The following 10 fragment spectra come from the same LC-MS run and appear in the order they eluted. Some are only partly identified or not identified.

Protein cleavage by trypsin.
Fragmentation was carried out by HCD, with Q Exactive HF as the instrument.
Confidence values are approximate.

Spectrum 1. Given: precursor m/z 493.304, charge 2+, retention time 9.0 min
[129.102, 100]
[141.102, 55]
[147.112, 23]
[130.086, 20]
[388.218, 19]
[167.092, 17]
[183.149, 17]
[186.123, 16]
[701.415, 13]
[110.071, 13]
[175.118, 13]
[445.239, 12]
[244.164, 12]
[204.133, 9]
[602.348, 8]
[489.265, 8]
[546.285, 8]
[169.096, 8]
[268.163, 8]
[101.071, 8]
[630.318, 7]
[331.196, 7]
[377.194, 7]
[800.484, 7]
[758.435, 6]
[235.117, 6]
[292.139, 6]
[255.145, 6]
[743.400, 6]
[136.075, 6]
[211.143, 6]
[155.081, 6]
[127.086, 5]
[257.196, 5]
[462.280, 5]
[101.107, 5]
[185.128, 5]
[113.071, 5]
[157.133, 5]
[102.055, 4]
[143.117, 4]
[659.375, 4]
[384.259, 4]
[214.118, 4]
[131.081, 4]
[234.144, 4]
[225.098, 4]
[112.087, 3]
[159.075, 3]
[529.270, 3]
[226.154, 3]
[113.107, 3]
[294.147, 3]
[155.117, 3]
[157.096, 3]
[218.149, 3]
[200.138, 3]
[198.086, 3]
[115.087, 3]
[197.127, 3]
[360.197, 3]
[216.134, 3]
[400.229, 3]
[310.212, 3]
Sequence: (cam)-KVVLTGPSK (probable)
Order not shown by the fragments: none
Identified fragments:
immonium K: 101.107
y1-H2O: 129.102
y1-NH3: 130.086
y1: 147.112
b1: 186.123
y2-H2O: 216.134
y2: 234.144
a2: 257.196
b2-NH3: 268.163
y3: 331.196
b3: 384.259
y4: 388.218
y5: 489.265
y6: 602.348
y7: 701.415
y8: 800.484

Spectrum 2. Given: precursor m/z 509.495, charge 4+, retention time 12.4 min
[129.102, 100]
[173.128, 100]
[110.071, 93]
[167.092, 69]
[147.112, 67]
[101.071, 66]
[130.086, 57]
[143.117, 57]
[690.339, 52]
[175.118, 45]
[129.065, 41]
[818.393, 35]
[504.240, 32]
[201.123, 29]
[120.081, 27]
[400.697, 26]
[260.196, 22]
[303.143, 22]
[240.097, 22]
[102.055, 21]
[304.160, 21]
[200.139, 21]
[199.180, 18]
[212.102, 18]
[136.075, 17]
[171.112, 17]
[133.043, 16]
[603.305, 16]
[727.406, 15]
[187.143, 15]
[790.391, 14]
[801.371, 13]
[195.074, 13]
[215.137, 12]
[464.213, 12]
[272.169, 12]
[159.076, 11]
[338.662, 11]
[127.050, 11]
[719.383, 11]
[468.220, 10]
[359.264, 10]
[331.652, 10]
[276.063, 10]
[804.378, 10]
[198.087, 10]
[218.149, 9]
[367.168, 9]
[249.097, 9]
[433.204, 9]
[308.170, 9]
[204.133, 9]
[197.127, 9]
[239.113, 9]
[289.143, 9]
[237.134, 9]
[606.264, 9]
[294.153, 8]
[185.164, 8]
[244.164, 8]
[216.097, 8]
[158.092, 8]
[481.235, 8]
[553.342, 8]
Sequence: QQTQHAVEGDC(cam)DIH(cam)VLK (outside chance)
Identified fragments:
a1: 101.071
immonium E: 102.055
immonium H: 110.071
y1-H2O: 129.102
y1-NH3: 130.086
immonium C(cam): 133.043
y1: 147.112
b2-H2O: 239.113
b2-NH3: 240.097
y2: 260.196
b5-H2O++: 303.143
int HAV: 308.170
b6-H2O++: 338.662
y3: 359.264
b4-H2O: 468.220
b9-H2O++: 481.235
y4: 553.342
b5-NH3: 606.264

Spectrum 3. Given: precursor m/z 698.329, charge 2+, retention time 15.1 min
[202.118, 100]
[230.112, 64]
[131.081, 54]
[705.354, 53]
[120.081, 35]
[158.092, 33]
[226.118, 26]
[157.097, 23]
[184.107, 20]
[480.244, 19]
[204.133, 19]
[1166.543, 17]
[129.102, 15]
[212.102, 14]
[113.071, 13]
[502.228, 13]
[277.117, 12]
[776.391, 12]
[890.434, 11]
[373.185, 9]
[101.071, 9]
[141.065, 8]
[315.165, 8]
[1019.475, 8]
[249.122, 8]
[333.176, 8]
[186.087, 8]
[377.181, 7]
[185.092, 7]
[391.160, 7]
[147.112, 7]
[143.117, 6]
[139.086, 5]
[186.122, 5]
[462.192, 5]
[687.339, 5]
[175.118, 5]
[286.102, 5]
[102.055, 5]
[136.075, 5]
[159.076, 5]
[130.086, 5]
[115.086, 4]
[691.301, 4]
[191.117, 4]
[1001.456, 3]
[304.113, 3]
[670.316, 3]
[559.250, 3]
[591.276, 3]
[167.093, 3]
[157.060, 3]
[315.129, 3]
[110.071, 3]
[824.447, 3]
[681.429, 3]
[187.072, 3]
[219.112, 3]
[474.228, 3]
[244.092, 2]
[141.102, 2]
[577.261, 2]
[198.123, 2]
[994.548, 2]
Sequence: (cam)-TAFENAPQFEGK (probable)
Order not shown by the fragments: P7-Q8
Identified fragments:
immonium Q: 101.071
immonium E: 102.055
immonium F: 120.081
y1-H2O: 129.102
y1-NH3: 130.086
a1: 131.081
y1: 147.112
int NA-CO: 158.092
b1: 159.076
int NA: 186.087
y2-H2O: 186.122
int EG: 187.072
int AF-CO: 191.117
int PQ-CO: 198.123
a2: 202.118
y2: 204.133
b2-H2O: 212.102
int AF: 219.112
int PQ: 226.118
b2: 230.112
int EN: 244.092
int FE-CO: 249.122
int FE: 277.117
int ENA: 315.129
y3-H2O: 315.165
y3: 333.176
int PQF: 373.185
b3: 377.181
int FEN: 391.160
y4: 480.244
int PQFE: 502.228
int PQFEG: 559.250
y5-NH3: 591.276
y6-H2O: 687.339
b6: 691.301
y6: 705.354
y7: 776.391
y8: 890.434
y9-H2O: 1001.456
y9: 1019.475
y10: 1166.543

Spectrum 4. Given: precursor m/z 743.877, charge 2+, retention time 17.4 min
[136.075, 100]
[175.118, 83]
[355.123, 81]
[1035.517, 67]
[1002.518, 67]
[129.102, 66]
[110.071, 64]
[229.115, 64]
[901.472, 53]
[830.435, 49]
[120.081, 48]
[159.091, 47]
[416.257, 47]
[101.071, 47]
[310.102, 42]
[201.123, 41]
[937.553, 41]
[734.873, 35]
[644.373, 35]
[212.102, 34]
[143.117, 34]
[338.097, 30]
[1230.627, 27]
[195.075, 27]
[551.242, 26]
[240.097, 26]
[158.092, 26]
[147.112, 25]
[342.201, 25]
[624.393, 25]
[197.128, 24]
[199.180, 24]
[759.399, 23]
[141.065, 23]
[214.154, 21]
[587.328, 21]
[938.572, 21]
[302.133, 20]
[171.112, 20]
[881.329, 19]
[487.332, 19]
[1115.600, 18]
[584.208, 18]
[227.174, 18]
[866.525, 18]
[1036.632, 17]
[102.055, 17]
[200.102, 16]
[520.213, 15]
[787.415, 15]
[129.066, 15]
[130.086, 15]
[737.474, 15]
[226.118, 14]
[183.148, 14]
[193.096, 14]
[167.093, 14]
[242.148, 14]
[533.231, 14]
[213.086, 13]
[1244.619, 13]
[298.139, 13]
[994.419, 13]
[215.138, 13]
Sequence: not identified

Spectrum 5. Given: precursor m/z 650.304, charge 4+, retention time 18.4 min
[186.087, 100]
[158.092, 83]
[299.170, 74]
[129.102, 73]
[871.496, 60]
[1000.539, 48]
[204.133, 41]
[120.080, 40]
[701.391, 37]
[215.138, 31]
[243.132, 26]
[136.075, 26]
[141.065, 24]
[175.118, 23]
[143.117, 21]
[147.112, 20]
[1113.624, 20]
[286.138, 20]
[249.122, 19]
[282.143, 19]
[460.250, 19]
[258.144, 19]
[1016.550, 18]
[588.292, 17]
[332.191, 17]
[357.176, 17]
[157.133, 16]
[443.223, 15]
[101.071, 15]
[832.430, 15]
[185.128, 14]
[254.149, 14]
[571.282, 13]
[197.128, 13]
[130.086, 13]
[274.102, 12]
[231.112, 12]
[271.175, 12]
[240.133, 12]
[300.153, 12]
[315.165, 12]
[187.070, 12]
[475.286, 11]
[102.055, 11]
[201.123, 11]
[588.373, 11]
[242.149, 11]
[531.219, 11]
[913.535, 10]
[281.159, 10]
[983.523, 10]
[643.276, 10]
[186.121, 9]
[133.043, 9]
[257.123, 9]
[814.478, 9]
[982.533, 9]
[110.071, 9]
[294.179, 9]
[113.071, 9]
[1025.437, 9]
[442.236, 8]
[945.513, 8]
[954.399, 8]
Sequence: (cam)-EIGYVHSDMGFDANSC(cam)AVLSAIGK (outside chance)
Identified fragments:
immonium E: 102.055
immonium H: 110.071
immonium F: 120.080
y1-H2O: 129.102
y1-NH3: 130.086
immonium C(cam): 133.043
immonium Y: 136.075
y1: 147.112
y2-H2O: 186.121
b1: 187.070
y2: 204.133
b2-H2O: 282.143
b2: 300.153
b3: 357.176
y5: 475.286
y6: 588.373

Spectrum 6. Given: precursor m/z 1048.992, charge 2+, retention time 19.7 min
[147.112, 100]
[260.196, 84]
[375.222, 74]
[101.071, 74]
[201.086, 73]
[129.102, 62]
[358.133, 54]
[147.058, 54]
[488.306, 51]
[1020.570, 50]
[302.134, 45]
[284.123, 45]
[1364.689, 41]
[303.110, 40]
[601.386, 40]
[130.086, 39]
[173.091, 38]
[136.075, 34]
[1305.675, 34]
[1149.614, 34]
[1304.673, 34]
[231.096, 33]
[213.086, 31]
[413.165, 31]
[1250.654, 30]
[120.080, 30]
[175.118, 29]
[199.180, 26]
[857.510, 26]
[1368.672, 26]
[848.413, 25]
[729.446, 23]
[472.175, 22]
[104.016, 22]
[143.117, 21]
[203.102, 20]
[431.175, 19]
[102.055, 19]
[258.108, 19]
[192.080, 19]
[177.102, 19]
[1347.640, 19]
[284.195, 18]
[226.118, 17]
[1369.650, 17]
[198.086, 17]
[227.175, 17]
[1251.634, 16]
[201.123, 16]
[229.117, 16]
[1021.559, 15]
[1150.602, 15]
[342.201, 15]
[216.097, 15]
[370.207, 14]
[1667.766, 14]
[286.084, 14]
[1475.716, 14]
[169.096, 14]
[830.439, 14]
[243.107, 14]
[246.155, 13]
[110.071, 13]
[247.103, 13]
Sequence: NDQLQEPM(ox)FFGQSVNVAR with an M+1 precursor (outside chance); else KDGEASSRC(cam)SGEFLPQTAR with an M+1 precursor (outside chance)
The fragments do not clearly separate these candidates.
Identified fragments, taking the likeliest candidate:
immonium Q: 101.071
immonium E: 102.055
immonium F: 120.080
y1: 175.118
y2: 246.155
b3: 358.133
y8: 830.439
y12-CH4SO: 1304.673
y12-CH4SO M+1: 1305.675
y12: 1368.672

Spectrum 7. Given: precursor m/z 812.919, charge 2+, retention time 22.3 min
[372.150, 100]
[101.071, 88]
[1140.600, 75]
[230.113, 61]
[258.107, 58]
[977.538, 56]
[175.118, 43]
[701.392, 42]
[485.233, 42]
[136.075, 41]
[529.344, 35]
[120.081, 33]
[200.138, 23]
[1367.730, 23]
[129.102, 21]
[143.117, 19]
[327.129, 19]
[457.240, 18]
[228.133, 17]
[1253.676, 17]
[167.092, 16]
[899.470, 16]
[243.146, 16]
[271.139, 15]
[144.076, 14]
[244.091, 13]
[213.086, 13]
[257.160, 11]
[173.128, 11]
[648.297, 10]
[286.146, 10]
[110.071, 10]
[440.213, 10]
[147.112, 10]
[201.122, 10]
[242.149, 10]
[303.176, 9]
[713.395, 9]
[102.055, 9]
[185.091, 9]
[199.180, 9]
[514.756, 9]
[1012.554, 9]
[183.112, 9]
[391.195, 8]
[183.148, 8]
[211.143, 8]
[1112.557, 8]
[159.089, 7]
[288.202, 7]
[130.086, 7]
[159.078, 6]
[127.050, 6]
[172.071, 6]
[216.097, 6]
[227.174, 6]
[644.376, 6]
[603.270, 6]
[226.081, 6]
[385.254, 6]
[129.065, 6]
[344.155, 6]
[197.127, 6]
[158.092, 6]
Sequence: (cam)-AENIYYIGDLIQR (probable)
Order not shown by the fragments: Y6-I7
Identified fragments:
a1: 101.071
immonium E: 102.055
b1: 129.065
immonium Y: 136.075
y1-NH3: 158.092
y1: 175.118
int LI-CO: 199.180
int NI-CO: 200.138
int EN-CO: 216.097
int EN-H2O: 226.081
int LI: 227.174
int NI: 228.133
a2: 230.113
int IQ: 242.149
int EN: 244.091
b2: 258.107
y2: 303.176
a3: 344.155
b3: 372.150
int NIY: 391.195
a4: 457.240
b4: 485.233
y4: 529.344
y5: 644.376
b5: 648.297
y6: 701.392
y8: 977.538
y9: 1140.600
y10: 1253.676
y11: 1367.730

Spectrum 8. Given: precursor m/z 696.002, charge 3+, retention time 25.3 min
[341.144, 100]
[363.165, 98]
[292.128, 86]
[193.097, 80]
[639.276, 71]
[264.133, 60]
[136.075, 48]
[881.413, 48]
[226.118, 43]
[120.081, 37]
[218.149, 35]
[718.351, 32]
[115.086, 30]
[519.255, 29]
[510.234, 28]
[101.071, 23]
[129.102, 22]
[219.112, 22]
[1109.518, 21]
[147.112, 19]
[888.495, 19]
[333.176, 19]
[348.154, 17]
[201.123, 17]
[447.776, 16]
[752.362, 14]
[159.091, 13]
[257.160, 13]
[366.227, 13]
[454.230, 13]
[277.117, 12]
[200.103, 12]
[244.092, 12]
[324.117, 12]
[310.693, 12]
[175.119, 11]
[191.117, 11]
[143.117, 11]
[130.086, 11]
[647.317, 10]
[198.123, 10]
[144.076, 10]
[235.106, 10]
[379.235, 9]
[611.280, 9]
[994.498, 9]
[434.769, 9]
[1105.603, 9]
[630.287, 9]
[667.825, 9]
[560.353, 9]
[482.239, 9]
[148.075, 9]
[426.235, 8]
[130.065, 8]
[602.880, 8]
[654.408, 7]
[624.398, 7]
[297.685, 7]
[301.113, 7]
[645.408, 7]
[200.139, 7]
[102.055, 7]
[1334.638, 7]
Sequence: (cam)-YAAFEIPQDIYAQWDAK (favoured)
Identified fragments:
immonium Q: 101.071
immonium E: 102.055
immonium F: 120.081
y1-H2O: 129.102
y1-NH3: 130.086
immonium Y: 136.075
y1: 147.112
immonium W: 159.091
int AF-CO: 191.117
a1: 193.097
int PQ-CO: 198.123
int AQ: 200.103
y2-H2O: 200.139
y2-NH3: 201.123
y2: 218.149
int AF: 219.112
int PQ: 226.118
int YA: 235.106
int QD: 244.092
a2: 264.133
int FE: 277.117
b2: 292.128
y3: 333.176
int PQD: 341.144
int AFE: 348.154
b3: 363.165
int IPQD: 454.230
a4: 482.239
b4: 510.234
y4: 519.255
a5: 611.280
y5-NH3: 630.287
b5: 639.276
y5: 647.317
y11++: 667.825
y6: 718.351
b6: 752.362
y7: 881.413
y8: 994.498
y9: 1109.518
y11: 1334.638

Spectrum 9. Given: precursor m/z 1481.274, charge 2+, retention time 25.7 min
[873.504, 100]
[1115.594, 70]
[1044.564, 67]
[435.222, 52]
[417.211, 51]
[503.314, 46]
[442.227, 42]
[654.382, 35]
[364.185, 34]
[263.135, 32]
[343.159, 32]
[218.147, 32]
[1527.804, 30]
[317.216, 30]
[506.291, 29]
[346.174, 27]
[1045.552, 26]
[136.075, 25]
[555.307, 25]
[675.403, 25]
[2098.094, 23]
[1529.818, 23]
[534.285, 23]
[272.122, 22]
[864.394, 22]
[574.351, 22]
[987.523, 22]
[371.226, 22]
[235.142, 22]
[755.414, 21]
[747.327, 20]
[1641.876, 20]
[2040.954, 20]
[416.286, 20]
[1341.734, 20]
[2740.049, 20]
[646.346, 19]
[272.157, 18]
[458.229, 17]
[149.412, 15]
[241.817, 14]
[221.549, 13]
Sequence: VYTAVN(deam)GSAPSSSVLADLLAGNPTTASVVAK (probable)
Order not shown by the fragments: V1-Y2, N6-A9, P10-L15, A16-L19, P23-T24, A30-K31
Identified fragments:
immonium Y: 136.075
y2: 218.147
a2: 235.142
b2: 263.135
int VN(deam)G: 272.122
int TAV: 272.157
y3: 317.216
int AVN(deam)G: 343.159
b3-H2O: 346.174
b3: 364.185
int SVLA: 371.226
y4: 416.286
b4-H2O: 417.211
b4: 435.222
y5: 503.314
a5: 506.291
b5: 534.285
y6: 574.351
y7: 675.403
y16-H2O++: 755.414
b9: 864.394
y9: 873.504
y10: 987.523
y11: 1044.564
y12: 1115.594
y16: 1527.804
y22: 2098.094

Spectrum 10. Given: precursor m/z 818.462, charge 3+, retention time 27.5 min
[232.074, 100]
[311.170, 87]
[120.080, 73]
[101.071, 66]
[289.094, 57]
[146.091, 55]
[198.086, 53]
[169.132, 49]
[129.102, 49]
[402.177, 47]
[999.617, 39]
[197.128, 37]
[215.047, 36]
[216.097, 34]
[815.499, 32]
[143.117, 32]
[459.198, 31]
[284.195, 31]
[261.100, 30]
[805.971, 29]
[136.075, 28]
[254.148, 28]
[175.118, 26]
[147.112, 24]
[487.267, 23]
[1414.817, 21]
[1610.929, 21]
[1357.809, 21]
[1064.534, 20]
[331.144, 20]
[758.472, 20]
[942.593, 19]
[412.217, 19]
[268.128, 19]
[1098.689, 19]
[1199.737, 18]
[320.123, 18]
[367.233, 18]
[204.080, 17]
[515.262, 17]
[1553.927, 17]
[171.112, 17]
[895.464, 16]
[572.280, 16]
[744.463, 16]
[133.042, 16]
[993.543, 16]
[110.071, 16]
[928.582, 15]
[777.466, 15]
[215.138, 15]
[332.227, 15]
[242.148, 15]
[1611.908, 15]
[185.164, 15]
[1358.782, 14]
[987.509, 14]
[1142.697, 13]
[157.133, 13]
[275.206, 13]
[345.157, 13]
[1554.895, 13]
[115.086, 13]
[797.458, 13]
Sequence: AC(cam)IGIITNPVNTTVAIAAE(cam)VLKK (uncertain); else AC(cam)IGIITNPVNTTVAIAAEVLK(cam)K (outside chance)
The fragments leave the site open.
Identified fragments, taking the likeliest candidate:
y1-H2O: 129.102
immonium C(cam): 133.042
y1: 147.112
a2: 204.080
b2: 232.074
y2: 275.206
int IGI: 284.195
int NPV: 311.170
int C(cam)IG: 331.144
b3: 345.157
b4: 402.177
int TNPV: 412.217
a5: 487.267
b5: 515.262
y6: 744.463
y15-NH3++: 797.458
y15++: 805.971
y7: 815.499
y8: 928.582
y9: 999.617
y10: 1098.689
y11: 1199.737
y13: 1414.817
y15: 1610.929